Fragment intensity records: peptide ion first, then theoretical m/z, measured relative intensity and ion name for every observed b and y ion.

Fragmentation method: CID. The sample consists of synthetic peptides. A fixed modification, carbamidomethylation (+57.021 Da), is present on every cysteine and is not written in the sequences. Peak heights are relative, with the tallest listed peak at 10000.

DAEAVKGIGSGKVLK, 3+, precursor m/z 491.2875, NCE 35
  147.113 : 134 y1
  187.071 : 1921 b2
  244.184 : 24 y4++
  260.197 : 138 y2
  272.694 : 105 y5++
  307.661 : 68 b6++
  316.114 : 1367 b3
  316.211 : 1367 y6++
  336.172 : 287 b7++
  344.721 : 1359 y7++
  359.265 : 197 y3
  387.151 : 841 b4
  392.714 : 60 b8++
  401.263 : 119 y8++
  421.224 : 65 b9++
  429.774 : 2517 y9++
  486.219 : 2 b5
  493.821 : 212 y10++
  543.356 : 3967 y11++
  544.382 : 712 y5
  557.299 : 80 b12++
  578.874 : 6753 y12++
  606.833 : 154 b13++
  614.314 : 214 b6
  631.414 : 550 y6
  643.396 : 10000 y13++
  663.375 : 480 b14++
  671.336 : 861 b7
  678.914 : 345 y14++
  688.435 : 2097 y7
  784.420 : 560 b8
  801.519 : 107 y8
  841.441 : 294 b9
  858.541 : 791 y9
  928.473 : 38 b10
  985.495 : 19 b11
  986.636 : 58 y10
  1085.704 : 5 y11
  1113.590 : 16 b12
  1156.741 : 4 y12

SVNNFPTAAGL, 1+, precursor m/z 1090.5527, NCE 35
  331.198 : 86 y4
  415.194 : 76 b4
  432.245 : 44 y5
  529.298 : 10000 y6
  562.262 : 859 b5
  659.315 : 181 b6
  676.366 : 1570 y7
  760.362 : 379 b7
  790.409 : 537 y8
  831.400 : 2335 b8
  902.437 : 4556 b9
  904.452 : 1646 y9
  959.458 : 1520 b10
  1003.521 : 27 y10

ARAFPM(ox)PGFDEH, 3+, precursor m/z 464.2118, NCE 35
  156.077 : 39 y1
  223.629 : 12 b4++
  228.146 : 17 b2
  272.156 : 1631 b5++
  274.111 : 13 y4++
  285.119 : 180 y2
  299.183 : 10 b3
  345.673 : 10000 b6++
  351.148 : 3323 y6++
  394.200 : 119 b7++
  400.146 : 196 y3
  422.710 : 991 b8++
  424.666 : 11 y7++
  446.251 : 1139 b4
  473.192 : 727 y8++
  496.245 : 303 b9++
  543.304 : 41 b5
  547.215 : 596 y4
  553.758 : 232 b10++
  582.245 : 6 y10++
  604.236 : 270 y5
  618.279 : 20 b11++
  660.296 : 2 y11++
  690.339 : 1305 b6
  701.289 : 5376 y6
  844.413 : 11 b8
  848.324 : 34 y7
  945.377 : 1 y8
  991.482 : 1 b9

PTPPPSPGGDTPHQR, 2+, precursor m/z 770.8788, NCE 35
  296.160 : 6 b3
  303.178 : 7 y2
  393.213 : 9 b4
  405.696 : 5 y7++
  434.207 : 6 y8++
  440.236 : 10 y3
  482.733 : 20 y9++
  490.266 : 7 b5
  526.249 : 20 y10++
  537.289 : 48 y4
  574.776 : 211 y11++
  577.298 : 43 b6
  619.794 : 7 b13++
  623.302 : 254 y12++
  638.337 : 357 y5
  671.829 : 10000 y13++
  674.351 : 22 b7
  722.352 : 157 y14++
  731.372 : 19 b8
  753.364 : 352 y6
  788.394 : 9 b9
  810.385 : 9 y7
  867.407 : 11 y8
  903.421 : 124 b10
  964.460 : 152 y9
  1004.468 : 24 b11
  1051.492 : 13 y10
  1101.521 : 9 b12
  1148.544 : 84 y11
  1238.580 : 11 b13
  1245.597 : 175 y12
  1342.650 : 50 y13
  1366.639 : 18 b14
  1443.698 : 1 y14

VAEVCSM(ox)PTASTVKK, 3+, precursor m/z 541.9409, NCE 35
  171.113 : 581 b2
  187.642 : 29 y3++
  238.166 : 38 y4++
  275.208 : 26 y2
  300.155 : 629 b3
  317.200 : 9 y6++
  367.724 : 20 y7++
  374.276 : 31 y3
  399.224 : 372 b4
  416.250 : 283 y8++
  475.324 : 111 y4
  489.768 : 365 y9++
  533.284 : 1243 y10++
  559.254 : 138 b5
  562.356 : 84 y5
  613.299 : 1853 y11++
  633.393 : 126 y6
  646.286 : 50 b6
  662.834 : 1934 y12++
  727.355 : 10000 y13++
  734.441 : 168 y7
  739.355 : 27 b14++
  762.873 : 3408 y14++
  793.322 : 64 b7
  831.493 : 259 y8
  890.375 : 11 b8
  978.529 : 23 y9
  991.422 : 3 b9
  1062.459 : 7 b10
  1065.561 : 20 y10
  1149.491 : 4 b11
  1250.539 : 6 b12

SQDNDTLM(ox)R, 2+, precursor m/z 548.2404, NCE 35
  175.119 : 1201 y1
  216.098 : 2666 b2
  322.154 : 1318 y2
  326.160 : 308 y5++
  331.125 : 1384 b3
  383.182 : 198 y6++
  435.238 : 1895 y3
  440.695 : 265 y7++
  445.168 : 890 b4
  536.286 : 4072 y4
  560.195 : 1021 b5
  651.313 : 1637 y5
  661.242 : 501 b6
  765.356 : 2390 y6
  774.326 : 532 b7
  880.383 : 10000 y7
  921.362 : 731 b8
  1008.441 : 43 y8

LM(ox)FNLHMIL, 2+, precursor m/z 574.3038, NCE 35
  245.186 : 724 y2
  257.146 : 16 y4++
  261.127 : 69 b2
  386.694 : 116 b6++
  408.195 : 789 b3
  444.244 : 429 y7++
  452.214 : 1639 b7++
  508.756 : 7070 b8++
  513.285 : 336 y4
  517.762 : 10000 y8++
  635.322 : 49 b5
  740.412 : 209 y6
  772.381 : 209 b6
  887.481 : 131 y7
  903.422 : 2209 b7
  1016.506 : 610 b8
  1034.516 : 240 y8

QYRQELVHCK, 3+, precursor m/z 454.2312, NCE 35
  147.113 : 356 y1
  154.075 : 32 y2++
  222.605 : 105 y3++
  272.139 : 619 y4++
  288.648 : 135 b4++
  307.143 : 474 y2
  353.169 : 621 b5++
  393.202 : 232 y6++
  409.711 : 771 b6++
  444.202 : 1390 y3
  448.230 : 10000 b3
  457.232 : 74 y7++
  459.246 : 160 b7++
  535.282 : 582 y8++
  543.271 : 1250 y4
  576.289 : 307 b4
  607.790 : 1115 b9++
  616.814 : 868 y9++
  656.355 : 92 y5
  705.331 : 226 b5
  785.397 : 42 y6
  818.416 : 56 b6
  913.456 : 9 y7
  917.484 : 52 b7

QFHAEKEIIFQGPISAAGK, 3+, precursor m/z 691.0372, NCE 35
  204.134 : 120 y2
  207.100 : 15 b3++
  217.124 : 57 y5++
  273.666 : 38 y6++
  275.171 : 374 y3
  276.134 : 581 b2
  307.140 : 49 b5++
  322.192 : 324 y7++
  346.208 : 387 y4
  350.703 : 88 y8++
  371.188 : 173 b6++
  413.193 : 874 b3
  414.732 : 619 y9++
  433.241 : 1130 y5
  484.230 : 1113 b4
  488.267 : 2308 y10++
  492.251 : 317 b8++
  546.325 : 204 y6
  548.793 : 1443 b9++
  601.351 : 398 y12++
  613.273 : 5239 b5
  622.327 : 1757 b10++
  643.377 : 4639 y7
  665.872 : 118 y13++
  700.399 : 10000 y8
  714.867 : 1449 b12++
  729.919 : 547 y14++
  741.368 : 330 b6
  763.394 : 169 b13++
  794.441 : 1024 y15++
  819.936 : 529 b14++
  828.457 : 4751 y9
  829.959 : 2664 y16++
  863.452 : 311 b15++
  870.410 : 308 b7
  898.489 : 5386 y17++
  898.970 : 5386 b16++
  934.489 : 337 b17++
  962.999 : 246 b18++
  972.023 : 461 y18++
  975.526 : 4548 y10
  983.495 : 428 b8
  1088.610 : 1213 y11
  1096.579 : 466 b9
  1201.694 : 134 y12
  1243.647 : 183 b10
  1330.737 : 28 y13
  1371.706 : 9 b11
  1458.832 : 12 y14

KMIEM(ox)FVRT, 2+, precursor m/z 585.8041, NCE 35
  260.143 : 866 b2
  276.167 : 751 y2
  325.156 : 263 b5++
  335.173 : 64 y5++
  373.227 : 560 b3
  375.235 : 488 y3
  398.690 : 887 b6++
  448.224 : 183 b7++
  456.236 : 1058 y7++
  502.269 : 898 b4
  522.303 : 1992 y4
  526.275 : 10000 b8++
  649.305 : 303 b5
  669.339 : 1855 y5
  796.373 : 1984 b6
  798.381 : 2185 y6
  895.442 : 646 b7
  911.466 : 2708 y7
  1042.506 : 3091 y8
  1051.543 : 192 b8

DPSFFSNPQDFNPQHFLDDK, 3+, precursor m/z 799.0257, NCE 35
  262.140 : 271 y2
  300.119 : 301 b3
  319.163 : 11 y5++
  377.167 : 75 y3
  447.187 : 276 b4
  490.251 : 92 y4
  500.248 : 329 y8++
  557.270 : 117 y9++
  594.256 : 1016 b5
  630.804 : 687 y10++
  637.319 : 204 y5
  681.288 : 278 b6
  688.318 : 172 y11++
  752.347 : 77 y12++
  774.378 : 254 y6
  800.873 : 17 y13++
  857.895 : 1359 y14++
  879.879 : 91 b15++
  892.384 : 191 b8
  901.411 : 4478 y15++
  902.437 : 1194 y7
  953.413 : 150 b16++
  974.945 : 10000 y16++
  999.489 : 598 y8
  1009.955 : 72 b17++
  1020.442 : 30 b9
  1048.479 : 3652 y17++
  1067.469 : 838 b18++
  1091.995 : 2450 y18++
  1113.532 : 162 y9
  1124.982 : 69 b19++
  1135.469 : 193 b10
  1140.521 : 96 y19++
  1260.601 : 232 y10
  1282.537 : 42 b11
  1375.628 : 90 y11
  1396.580 : 107 b12
  1503.686 : 18 y12
  1600.739 : 15 y13
  1801.814 : 3 y15

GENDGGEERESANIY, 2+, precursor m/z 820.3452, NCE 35
  295.165 : 155 y2
  301.114 : 43 b3
  409.208 : 112 y3
  416.141 : 205 b4
  472.689 : 4 b9++
  473.163 : 44 b5
  480.245 : 82 y4
  491.235 : 3 y8++
  530.184 : 42 b6
  537.210 : 23 b10++
  567.277 : 54 y5
  580.726 : 190 b11++
  584.267 : 37 y10++
  616.245 : 106 b12++
  659.227 : 175 b7
  670.292 : 26 y12++
  673.266 : 2245 b13++
  696.320 : 68 y6
  727.313 : 209 y13++
  729.808 : 10000 b14++
  788.269 : 167 b8
  791.834 : 19 y14++
  852.421 : 307 y7
  944.370 : 327 b9
  981.464 : 246 y8
  1073.413 : 416 b10
  1110.506 : 85 y9
  1160.445 : 478 b11
  1167.528 : 110 y10
  1224.549 : 254 y11
  1231.482 : 825 b12
  1339.576 : 81 y12
  1345.525 : 612 b13
  1453.619 : 16 y13
  1458.609 : 28 b14

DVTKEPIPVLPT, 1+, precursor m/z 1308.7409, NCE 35
  444.245 : 158 b4
  526.324 : 1110 y5
  573.288 : 1271 b5
  639.408 : 32 y6
  670.341 : 325 b6
  736.460 : 1493 y7
  783.425 : 4536 b7
  865.503 : 591 y8
  880.477 : 228 b8
  979.546 : 2581 b9
  993.598 : 611 y9
  1092.630 : 10000 b10
  1094.646 : 573 y10
  1189.683 : 638 b11
  1193.714 : 863 y11